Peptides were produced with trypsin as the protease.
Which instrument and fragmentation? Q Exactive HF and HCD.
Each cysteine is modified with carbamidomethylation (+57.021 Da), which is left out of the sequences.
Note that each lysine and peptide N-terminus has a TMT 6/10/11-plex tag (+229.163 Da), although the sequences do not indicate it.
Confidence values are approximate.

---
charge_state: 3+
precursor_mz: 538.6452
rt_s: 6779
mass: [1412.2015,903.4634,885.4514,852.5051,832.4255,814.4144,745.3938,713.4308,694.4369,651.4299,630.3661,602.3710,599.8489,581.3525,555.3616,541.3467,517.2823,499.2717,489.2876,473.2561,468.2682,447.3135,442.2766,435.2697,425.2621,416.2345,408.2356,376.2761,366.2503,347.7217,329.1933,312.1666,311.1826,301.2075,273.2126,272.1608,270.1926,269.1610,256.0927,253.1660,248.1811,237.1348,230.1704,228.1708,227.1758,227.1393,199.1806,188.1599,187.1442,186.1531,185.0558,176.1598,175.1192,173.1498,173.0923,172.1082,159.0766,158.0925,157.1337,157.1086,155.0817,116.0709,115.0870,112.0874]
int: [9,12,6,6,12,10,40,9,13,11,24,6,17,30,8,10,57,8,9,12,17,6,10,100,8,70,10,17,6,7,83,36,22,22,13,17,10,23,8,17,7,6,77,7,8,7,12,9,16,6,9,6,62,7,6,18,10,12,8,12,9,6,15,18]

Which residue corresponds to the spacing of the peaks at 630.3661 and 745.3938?
It works out to 115.0277, which fits aspartate (D) (residue mass 115.0269).

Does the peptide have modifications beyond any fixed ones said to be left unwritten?
No modification to report.

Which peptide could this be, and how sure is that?
ADTLDSALLRPGR
Confidence: 99%

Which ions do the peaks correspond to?
Imm-R-NH3 (112.09) | PG internal (155.08) | y_1-H2O (157.11) | y_1-NH3 (158.09) | SA internal (159.08) | y_1 (175.12) | LL-CO internal (199.18) | LL internal (227.18) | tag ion (230.17) | LR internal (270.19) | SAL internal (272.16) | a_1 (273.21) | b_1 (301.21) | y_3-H2O (311.18) | y_3-NH3 (312.17) | y_3 (329.19) | y_6-NH3²⁺ (347.72) | b_2 (416.23) | y_8²⁺ (435.27) | y_4-NH3 (468.27) | a_3 (489.29) | b_3-H2O (499.27) | b_3 (517.28) | y_5-NH3 (581.35) | y_11²⁺ (599.85) | a_4 (602.37) | b_4 (630.37) | y_6-NH3 (694.44) | b_5 (745.39) | b_6-H2O (814.41) | b_6 (832.43) | y_8-NH3 (852.51) | b_7-H2O (885.45) | b_7 (903.46)

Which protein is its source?
ATP-dependent metalloprotease FtsH (EMIHUDRAFT_427625, R1BZN1), residues 348 to 360.

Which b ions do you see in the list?
b1, b2, b3, b4, b5, b6 and b7.